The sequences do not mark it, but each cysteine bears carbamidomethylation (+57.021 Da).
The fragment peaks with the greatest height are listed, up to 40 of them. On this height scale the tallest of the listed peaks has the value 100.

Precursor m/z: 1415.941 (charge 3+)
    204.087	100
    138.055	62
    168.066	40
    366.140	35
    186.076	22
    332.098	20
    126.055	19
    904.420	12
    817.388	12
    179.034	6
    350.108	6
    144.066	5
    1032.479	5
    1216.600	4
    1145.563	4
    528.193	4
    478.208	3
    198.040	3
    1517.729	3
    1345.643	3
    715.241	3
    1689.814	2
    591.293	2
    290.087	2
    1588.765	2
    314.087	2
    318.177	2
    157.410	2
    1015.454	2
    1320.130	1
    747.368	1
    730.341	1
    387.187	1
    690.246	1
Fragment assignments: none made
Match: not identified
Observed mass: 4244.801 Da

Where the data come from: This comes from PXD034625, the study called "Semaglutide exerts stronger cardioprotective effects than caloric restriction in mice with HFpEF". Origin (species): Mus musculus. The sample: material: blood plasma. The proteins underwent trypsin digestion. Method used for fragmentation: HCD.